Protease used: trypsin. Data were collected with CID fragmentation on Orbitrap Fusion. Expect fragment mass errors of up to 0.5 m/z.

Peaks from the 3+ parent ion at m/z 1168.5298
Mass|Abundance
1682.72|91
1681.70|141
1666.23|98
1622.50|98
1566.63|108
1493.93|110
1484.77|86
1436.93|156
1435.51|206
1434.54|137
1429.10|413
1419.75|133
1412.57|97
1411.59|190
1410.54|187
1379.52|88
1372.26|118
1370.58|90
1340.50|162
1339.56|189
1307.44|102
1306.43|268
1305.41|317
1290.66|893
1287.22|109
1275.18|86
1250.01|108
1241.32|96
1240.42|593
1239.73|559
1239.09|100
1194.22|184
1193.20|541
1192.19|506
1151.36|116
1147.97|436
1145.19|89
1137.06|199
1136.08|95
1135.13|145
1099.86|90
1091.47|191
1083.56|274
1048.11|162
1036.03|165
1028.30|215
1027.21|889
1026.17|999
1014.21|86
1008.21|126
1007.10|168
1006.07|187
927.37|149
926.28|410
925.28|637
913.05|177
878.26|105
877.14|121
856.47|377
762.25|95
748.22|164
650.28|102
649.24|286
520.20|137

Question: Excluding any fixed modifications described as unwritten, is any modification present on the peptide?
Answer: Yes, it carries a TMT 6/10/11-plex tag on the N-terminus.

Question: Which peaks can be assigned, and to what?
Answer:
* 520.20 = y(4)
* 649.24 = y(5)
* 748.22 = y(6)
* 877.14 = y(7)
* 1006.07 = y(8)
* 1135.13 = y(9)
* 1192.19 = y(10)
* 1305.41 = y(11)
* 1434.54 = y(12)
* 1239.73 = y(22)++
* 1493.93 = y(27)++
* 762.25 = b(6)
* 925.28 = b(7)
* 1339.56 = b(11)
* 1410.54 = b(12)
* 1099.86 = b(19)++
* 1240.42 = b(22)-H2O++
* 1026.17 = b(8) or b(18)-H2O++
* 1147.97 = y(20)++ or b(20)-H2O++
* 650.28 = y(5) isotope
* 926.28 = b(7) isotope
* 1136.08 = y(9) isotope
* 1306.43 = y(11) isotope
* 1340.50 = b(11) isotope
* 1411.59 = b(12) isotope

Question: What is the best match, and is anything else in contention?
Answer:
1. [TMT6plex]-SISGSTYTPSEAGNELDMELGEEEVEEESR	0.99

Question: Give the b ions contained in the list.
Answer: b6, b7, b11, b12 and b19.